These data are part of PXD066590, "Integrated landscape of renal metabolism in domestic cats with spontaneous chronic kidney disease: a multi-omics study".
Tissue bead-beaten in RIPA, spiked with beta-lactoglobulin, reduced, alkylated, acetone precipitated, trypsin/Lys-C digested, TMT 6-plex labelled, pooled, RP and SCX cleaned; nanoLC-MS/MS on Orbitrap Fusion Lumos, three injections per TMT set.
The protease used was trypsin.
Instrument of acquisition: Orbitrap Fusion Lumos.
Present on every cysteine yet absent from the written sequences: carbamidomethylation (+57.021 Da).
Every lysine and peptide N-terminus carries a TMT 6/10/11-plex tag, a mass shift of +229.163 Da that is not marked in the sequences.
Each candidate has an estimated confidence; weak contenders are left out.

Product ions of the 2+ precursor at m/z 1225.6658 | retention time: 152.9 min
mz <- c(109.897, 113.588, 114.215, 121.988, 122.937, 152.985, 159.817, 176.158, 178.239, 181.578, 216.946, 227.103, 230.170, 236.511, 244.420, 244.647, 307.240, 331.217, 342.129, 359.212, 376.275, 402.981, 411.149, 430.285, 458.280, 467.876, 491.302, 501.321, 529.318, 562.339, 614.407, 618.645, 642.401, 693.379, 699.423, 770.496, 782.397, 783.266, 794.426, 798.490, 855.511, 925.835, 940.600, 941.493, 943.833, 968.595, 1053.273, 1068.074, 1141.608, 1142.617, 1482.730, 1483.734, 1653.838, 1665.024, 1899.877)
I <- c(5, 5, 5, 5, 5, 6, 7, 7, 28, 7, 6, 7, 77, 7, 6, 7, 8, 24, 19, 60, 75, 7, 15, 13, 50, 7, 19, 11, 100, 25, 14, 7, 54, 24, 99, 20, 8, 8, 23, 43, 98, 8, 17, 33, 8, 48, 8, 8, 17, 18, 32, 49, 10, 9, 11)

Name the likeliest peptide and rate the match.
EVALGVGIPEDSIFTMADK, 0.99

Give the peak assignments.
[(376.28, "y1+"), (491.30, "y2+"), (562.34, "y3+"), (693.38, "y4+"), (794.43, "y5+"), (941.49, "y6+"), (1141.61, "y8+"), (1482.73, "y11+"), (359.21, "b1+"), (458.28, "b2+"), (529.32, "b3+"), (642.40, "b4+"), (699.42, "b5+"), (798.49, "b6+"), (855.51, "b7+"), (968.60, "b8+"), (331.22, "a1+"), (430.29, "a2+"), (501.32, "a3+"), (614.41, "a4+"), (770.50, "a6+"), (940.60, "a8+"), (227.10, "internal-PE"), (342.13, "internal-PED"), (230.17, "intact tag"), (1142.62, "y8+ iso1"), (1483.73, "y11+ iso1")]